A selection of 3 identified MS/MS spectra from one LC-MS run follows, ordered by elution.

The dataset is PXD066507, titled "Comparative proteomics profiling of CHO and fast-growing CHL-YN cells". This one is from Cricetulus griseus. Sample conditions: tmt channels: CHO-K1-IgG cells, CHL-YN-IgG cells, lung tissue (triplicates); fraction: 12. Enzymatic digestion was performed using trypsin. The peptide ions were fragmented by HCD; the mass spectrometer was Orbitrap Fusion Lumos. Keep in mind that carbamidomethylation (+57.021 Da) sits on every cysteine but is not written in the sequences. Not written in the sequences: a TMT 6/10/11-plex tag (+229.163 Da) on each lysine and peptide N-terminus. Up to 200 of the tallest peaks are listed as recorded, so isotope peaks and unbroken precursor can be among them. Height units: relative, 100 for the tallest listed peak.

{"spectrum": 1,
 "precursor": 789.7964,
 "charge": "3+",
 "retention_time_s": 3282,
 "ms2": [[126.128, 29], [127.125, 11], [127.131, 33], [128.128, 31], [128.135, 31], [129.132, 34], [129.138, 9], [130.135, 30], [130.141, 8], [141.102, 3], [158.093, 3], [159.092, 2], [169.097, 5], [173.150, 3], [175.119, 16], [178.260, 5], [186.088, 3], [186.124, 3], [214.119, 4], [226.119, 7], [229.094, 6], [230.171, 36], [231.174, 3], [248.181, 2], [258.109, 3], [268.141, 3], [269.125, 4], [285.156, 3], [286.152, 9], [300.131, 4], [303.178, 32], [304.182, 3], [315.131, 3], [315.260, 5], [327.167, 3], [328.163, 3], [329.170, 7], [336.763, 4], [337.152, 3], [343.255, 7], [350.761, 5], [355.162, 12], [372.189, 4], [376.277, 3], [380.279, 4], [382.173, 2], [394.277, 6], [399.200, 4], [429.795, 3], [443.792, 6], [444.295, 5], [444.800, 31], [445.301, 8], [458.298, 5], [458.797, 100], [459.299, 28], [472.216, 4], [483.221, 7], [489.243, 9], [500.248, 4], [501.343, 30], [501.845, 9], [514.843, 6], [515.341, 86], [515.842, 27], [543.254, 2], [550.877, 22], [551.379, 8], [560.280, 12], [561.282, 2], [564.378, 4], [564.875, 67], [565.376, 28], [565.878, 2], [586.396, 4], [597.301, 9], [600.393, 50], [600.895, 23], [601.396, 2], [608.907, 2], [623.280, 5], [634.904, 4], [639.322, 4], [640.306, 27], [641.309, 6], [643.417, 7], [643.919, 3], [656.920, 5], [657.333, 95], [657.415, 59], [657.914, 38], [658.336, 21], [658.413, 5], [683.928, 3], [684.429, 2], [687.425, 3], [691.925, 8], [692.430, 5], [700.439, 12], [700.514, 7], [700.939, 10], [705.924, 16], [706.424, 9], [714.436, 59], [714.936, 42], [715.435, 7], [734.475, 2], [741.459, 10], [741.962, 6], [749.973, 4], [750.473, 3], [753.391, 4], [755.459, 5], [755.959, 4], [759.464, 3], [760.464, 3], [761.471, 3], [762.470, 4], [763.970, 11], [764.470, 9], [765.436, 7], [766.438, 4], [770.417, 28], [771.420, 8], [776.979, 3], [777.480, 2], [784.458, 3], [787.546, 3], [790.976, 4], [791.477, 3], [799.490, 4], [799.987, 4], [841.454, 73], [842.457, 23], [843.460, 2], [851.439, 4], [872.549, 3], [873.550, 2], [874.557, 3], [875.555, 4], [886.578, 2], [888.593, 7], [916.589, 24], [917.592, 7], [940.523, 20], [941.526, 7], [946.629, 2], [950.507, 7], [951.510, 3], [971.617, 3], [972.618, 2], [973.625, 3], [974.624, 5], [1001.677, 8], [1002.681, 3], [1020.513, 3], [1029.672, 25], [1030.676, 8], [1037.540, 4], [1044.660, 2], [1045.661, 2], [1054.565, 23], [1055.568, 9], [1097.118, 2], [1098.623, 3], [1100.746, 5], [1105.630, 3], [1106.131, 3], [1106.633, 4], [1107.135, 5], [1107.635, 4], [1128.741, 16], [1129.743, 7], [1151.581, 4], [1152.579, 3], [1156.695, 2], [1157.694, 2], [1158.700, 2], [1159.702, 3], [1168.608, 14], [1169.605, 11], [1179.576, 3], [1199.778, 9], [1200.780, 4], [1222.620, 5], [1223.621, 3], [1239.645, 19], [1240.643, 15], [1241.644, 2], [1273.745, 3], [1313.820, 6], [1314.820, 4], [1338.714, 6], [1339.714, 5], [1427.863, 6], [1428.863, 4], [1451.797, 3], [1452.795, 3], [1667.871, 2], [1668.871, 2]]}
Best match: LKSELVANNVALPAGEQR 99%
Elemental formula: C98[13C]8H181N27[15N]2O31
Theoretical neutral mass: 2366.3687 Da
Measured neutral mass: 2366.367 Da
Peak assignments: 126.13: reporter; 127.13: reporter; 127.13: reporter; 128.13: reporter; 128.14: reporter; 129.13: reporter; 129.14: reporter; 130.14: reporter; 130.14: reporter; 141.10: int(PA-CO); 158.09: y1-NH3; 169.10: int(PA); 175.12: y1; 186.09: int(AN); 186.12: int(NV-CO); 214.12: int(NV); 226.12: int(PAG); 229.09: int(NN); 230.17: whole tag; 231.17: whole tag iso1; 258.11: int(EQ); 285.16: int(VAN); 286.15: y2-NH3; 300.13: int(ANN); 303.18: y2; 304.18: y2 iso1; 315.13: int(GEQ); 315.26: a1; 328.16: int(NNV); 329.17: y6++; 343.26: b1; 350.76: b2++; 355.16: int(PAGE); 394.28: b3++; 399.20: int(VANN); 445.30: int(KS); 458.80: b4++; 459.30: b4++ iso1; 472.22: y4-NH3; 483.22: int(PAGEQ); 489.24: y4; 515.34: b5++; 515.84: b5++ iso1; 543.25: y5-NH3; 560.28: y5; 561.28: y5 iso1; 564.88: b6++; 565.38: b6++ iso1; 565.88: b6++ iso2; 600.39: b7++; 600.90: b7++ iso1; 601.40: b7++ iso2; 639.32: y6-H2O; 640.31: y6-NH3; 641.31: y6-NH3 iso1; 657.33: y6; 657.42: b8++; 657.91: b8++ iso1; 658.34: y6 iso1; 658.41: b8++ iso2; 687.43: int(KSEL); 700.51: b2; 705.92: b9-NH3++; 706.42: b9-NH3++ iso1; 714.44: b9++; 714.94: b9++ iso1; 715.44: b9++ iso2; 753.39: y7-NH3; 755.46: b10-NH3++; 755.96: b10-NH3++ iso1; 763.97: b10++; 764.47: b10++ iso1; 770.42: y7; 771.42: y7 iso1; 787.55: b3; 799.49: b11++; 799.99: b11++ iso1; 841.45: y8; 842.46: y8 iso1; 843.46: y8 iso2; 888.59: a4; 916.59: b4; 917.59: b4 iso1; 940.52: y9; 941.53: y9 iso1; 1001.68: a5; 1002.68: a5 iso1; 1029.67: b5; 1030.68: b5 iso1; 1037.54: y10-NH3; 1054.57: y10; 1055.57: y10 iso1; 1100.75: a6; 1128.74: b6; 1129.74: b6 iso1; 1151.58: y11-NH3; 1152.58: y11-NH3 iso1; 1168.61: y11; 1169.61: y11 iso1; 1199.78: b7; 1200.78: b7 iso1; 1222.62: y12-NH3; 1223.62: y12-NH3 iso1; 1239.65: y12; 1240.64: y12 iso1; 1241.64: y12 iso2; 1313.82: b8; 1314.82: b8 iso1; 1338.71: y13; 1339.71: y13 iso1; 1427.86: b9; 1428.86: b9 iso1; 1451.80: y14; 1452.80: y14 iso1; 1667.87: y16; 1668.87: y16 iso1

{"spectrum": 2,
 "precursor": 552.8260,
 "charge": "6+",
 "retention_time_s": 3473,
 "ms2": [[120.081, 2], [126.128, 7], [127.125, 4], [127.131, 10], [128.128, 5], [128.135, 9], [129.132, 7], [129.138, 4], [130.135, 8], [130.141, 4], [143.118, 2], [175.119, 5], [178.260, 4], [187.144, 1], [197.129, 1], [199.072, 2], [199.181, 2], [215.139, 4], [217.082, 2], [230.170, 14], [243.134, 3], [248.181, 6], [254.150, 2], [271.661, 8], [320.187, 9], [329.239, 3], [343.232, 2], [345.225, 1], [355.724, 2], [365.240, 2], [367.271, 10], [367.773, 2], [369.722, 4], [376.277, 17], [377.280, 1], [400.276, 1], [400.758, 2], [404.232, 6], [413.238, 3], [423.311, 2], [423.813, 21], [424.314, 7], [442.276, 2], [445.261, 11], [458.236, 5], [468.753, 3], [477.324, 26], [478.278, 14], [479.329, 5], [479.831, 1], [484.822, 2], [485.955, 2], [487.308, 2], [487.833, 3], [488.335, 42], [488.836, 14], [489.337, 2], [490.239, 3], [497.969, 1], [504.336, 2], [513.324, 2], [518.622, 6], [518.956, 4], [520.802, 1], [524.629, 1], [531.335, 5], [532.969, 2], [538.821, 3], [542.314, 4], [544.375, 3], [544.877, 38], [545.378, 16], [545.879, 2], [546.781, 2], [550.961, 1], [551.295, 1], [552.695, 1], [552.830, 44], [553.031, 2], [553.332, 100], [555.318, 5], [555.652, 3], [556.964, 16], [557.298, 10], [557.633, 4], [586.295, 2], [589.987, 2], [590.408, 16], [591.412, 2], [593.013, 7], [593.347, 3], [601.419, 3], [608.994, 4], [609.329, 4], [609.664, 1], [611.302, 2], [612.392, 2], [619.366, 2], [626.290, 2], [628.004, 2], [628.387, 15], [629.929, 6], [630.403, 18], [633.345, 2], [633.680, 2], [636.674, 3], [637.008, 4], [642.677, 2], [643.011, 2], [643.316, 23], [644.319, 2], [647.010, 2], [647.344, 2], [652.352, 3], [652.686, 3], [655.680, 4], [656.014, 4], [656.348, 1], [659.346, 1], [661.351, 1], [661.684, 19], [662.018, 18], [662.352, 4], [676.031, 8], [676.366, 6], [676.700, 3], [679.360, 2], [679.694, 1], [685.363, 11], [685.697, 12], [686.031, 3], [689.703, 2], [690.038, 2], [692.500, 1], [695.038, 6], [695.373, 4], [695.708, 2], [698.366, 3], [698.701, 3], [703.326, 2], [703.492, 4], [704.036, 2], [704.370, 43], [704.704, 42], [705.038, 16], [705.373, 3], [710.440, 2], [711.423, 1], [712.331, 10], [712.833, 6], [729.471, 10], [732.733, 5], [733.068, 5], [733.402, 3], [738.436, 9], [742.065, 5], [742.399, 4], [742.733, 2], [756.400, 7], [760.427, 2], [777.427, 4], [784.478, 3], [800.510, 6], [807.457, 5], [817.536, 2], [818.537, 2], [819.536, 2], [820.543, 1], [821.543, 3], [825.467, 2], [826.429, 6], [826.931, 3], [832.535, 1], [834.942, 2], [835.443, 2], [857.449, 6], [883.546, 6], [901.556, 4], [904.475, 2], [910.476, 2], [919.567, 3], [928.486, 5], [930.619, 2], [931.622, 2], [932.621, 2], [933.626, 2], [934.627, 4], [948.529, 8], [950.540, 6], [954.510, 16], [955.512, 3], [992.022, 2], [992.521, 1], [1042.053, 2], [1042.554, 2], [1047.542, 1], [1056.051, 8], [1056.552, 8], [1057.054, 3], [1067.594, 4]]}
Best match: IVSRPEELREDDVGTGAGLLEIKK 99%
Elemental formula: C137[13C]12H254N35[15N]3O45
Theoretical neutral mass: 3310.9069 Da
Protein's organism: Cricetulus griseus
Measured neutral mass: 3310.912 Da
Peak assignments: 126.13: reporter; 127.13: reporter; 127.13: reporter; 128.13: reporter; 128.14: reporter; 129.13: reporter; 129.14: reporter; 130.14: reporter; 130.14: reporter; 215.14: int(EL-CO); 230.17: whole tag; 243.13: int(EL); 343.23: b4++; 367.27: y2++; 367.77: y2++ iso1; 376.28: y1; 377.28: y1 iso1; 413.24: int(GLLE); 423.81: y3++; 424.31: y3++ iso1; 479.33: y4-H2O++; 479.83: y4-H2O++ iso1; 488.34: y4++; 488.84: y4++ iso1; 489.34: y4++ iso2; 518.62: b11+++; 518.96: b11+++ iso1; 520.80: b7++; 544.88: y5++; 545.38: y5++ iso1; 545.88: y5++ iso2; 552.83: parent^6; 556.96: b12+++; 557.30: b12+++ iso1; 557.63: b12+++ iso2; 589.99: b13+++; 601.42: y6++; 608.99: b14+++; 609.33: b14+++ iso1; 609.66: b14+++ iso2; 629.93: y7++; 642.68: b15+++; 643.01: b15+++ iso1; 661.68: b16+++; 662.02: b16+++ iso1; 662.35: b16+++ iso2; 685.36: b17+++; 685.70: b17+++ iso1; 686.03: b17+++ iso2; 704.37: b18+++; 704.70: b18+++ iso1; 705.04: b18+++ iso2; 705.37: b18+++ iso3; 742.07: b19+++; 742.40: b19+++ iso1; 742.73: b19+++ iso2; 777.43: b11++; 826.43: b12-NH3++; 826.93: b12-NH3++ iso1; 834.94: b12++; 835.44: b12++ iso1; 904.48: b14-NH3++; 954.51: b15-H2O++; 992.02: b16++; 992.52: b16++ iso1; 1047.54: b18-NH3++; 1056.05: b18++; 1056.55: b18++ iso1; 1057.05: b18++ iso2

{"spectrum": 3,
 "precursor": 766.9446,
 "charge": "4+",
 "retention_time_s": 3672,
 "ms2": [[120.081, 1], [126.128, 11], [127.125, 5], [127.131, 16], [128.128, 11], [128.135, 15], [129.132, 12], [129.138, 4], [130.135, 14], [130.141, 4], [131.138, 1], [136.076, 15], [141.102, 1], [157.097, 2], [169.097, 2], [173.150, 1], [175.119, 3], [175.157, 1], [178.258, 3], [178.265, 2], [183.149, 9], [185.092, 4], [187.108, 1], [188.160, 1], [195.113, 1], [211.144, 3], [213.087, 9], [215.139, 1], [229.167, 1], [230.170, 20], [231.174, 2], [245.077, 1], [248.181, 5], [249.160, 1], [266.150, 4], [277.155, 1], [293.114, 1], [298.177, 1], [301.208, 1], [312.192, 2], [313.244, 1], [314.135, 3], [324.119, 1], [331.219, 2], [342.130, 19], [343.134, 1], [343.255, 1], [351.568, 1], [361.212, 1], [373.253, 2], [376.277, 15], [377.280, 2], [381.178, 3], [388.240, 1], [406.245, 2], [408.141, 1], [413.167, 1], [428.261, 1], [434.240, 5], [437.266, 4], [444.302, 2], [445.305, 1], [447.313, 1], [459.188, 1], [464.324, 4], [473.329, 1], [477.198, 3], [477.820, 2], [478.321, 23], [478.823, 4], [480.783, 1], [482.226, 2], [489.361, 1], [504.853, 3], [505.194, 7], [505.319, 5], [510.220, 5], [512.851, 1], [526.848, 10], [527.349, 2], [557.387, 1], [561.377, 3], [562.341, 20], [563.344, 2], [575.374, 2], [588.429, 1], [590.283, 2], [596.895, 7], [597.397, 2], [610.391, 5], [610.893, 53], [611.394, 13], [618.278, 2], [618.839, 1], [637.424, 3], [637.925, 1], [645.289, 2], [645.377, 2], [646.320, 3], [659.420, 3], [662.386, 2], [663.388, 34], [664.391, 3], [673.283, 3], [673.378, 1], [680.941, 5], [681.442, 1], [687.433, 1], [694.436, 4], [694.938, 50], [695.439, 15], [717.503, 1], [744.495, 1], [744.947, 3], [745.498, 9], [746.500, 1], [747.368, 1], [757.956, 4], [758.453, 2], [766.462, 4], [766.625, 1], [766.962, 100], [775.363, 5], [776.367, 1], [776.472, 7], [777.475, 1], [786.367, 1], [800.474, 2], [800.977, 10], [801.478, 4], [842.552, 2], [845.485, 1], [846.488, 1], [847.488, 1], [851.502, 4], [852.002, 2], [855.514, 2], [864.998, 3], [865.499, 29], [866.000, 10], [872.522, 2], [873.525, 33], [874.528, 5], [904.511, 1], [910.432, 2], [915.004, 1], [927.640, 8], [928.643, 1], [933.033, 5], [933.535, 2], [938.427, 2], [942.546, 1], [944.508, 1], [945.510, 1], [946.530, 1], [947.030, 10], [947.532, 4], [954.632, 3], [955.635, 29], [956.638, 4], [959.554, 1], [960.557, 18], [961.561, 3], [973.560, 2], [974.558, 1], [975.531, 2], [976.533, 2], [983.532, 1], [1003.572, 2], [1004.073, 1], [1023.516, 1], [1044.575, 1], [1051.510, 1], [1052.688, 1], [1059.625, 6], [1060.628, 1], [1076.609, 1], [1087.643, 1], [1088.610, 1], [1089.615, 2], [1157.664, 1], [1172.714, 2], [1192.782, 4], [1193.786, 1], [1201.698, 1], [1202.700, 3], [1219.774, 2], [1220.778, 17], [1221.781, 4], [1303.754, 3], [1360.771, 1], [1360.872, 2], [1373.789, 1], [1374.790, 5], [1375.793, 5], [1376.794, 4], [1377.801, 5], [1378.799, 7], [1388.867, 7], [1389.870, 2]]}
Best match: ASKPLPPAPAPDEYLVSPITGEK 99%
Elemental formula: C133[13C]12H233N28[15N]3O40
Theoretical neutral mass: 3063.7465 Da
Protein's organism: Cricetulus griseus
Measured neutral mass: 3063.749 Da
Peak assignments: 126.13: reporter; 127.13: reporter; 127.13: reporter; 128.13: reporter; 128.14: reporter; 129.13: reporter; 129.14: reporter; 130.14: reporter; 130.14: reporter; 131.14: reporter; 136.08: Y immonium; 141.10: int(PA-CO); 157.10: int(SP-CO); 169.10: int(PA); 183.15: int(PL-CO); 185.09: int(SP); 187.11: int(VS); 195.11: int(PP); 211.14: int(PL); 213.09: int(PD); 215.14: int(IT); 230.17: whole tag; 231.17: whole tag iso1; 245.08: int(DE); 249.16: int(YL-CO); 266.15: int(PPA); 277.16: int(YL); 293.11: int(EY); 298.18: int(SPI); 301.21: b1; 312.19: int(PIT); 324.12: int(PDE-H2O); 342.13: int(PDE); 343.13: int(PDE) iso1; 373.25: b3++; 376.28: y1; 377.28: y1 iso1; 381.18: int(PAPD); 388.24: b2; 408.14: int(DEY); 413.17: int(APDE); 428.26: y6-H2O++; 434.24: int(PPAPA); 437.27: y6++; 478.32: b5++; 478.82: b5++ iso1; 480.78: y7++; 505.19: int(PDEY); 505.32: y2; 510.22: int(PAPDE); 526.85: b6++; 527.35: b6++ iso1; 562.34: y3; 563.34: y3 iso1; 575.37: b7++; 610.89: b8++; 611.39: b8++ iso1; 618.28: int(PDEYL); 645.38: y4-H2O; 659.42: b9++; 663.39: y4; 664.39: y4 iso1; 673.28: int(PAPDEY); 694.94: b10++; 695.44: b10++ iso1; 717.50: a3; 745.50: b3; 746.50: b3 iso1; 776.47: y5; 777.48: y5 iso1; 800.98: b12++; 801.48: b12++ iso1; 842.55: b4; 855.51: y6-H2O; 865.50: b13++; 866.00: b13++ iso1; 873.53: y6; 874.53: y6 iso1; 927.64: a5; 928.64: a5 iso1; 942.55: y7-H2O; 947.03: b14++; 947.53: b14++ iso1; 955.64: b5; 956.64: b5 iso1; 960.56: y7; 961.56: y7 iso1; 1003.57: b15++; 1004.07: b15++ iso1; 1052.69: b6; 1059.63: y8; 1060.63: y8 iso1; 1172.71: y9; 1192.78: a8; 1193.79: a8 iso1; 1201.70: b19++; 1220.78: b8; 1221.78: b8 iso1; 1360.87: a10; 1388.87: b10; 1389.87: b10 iso1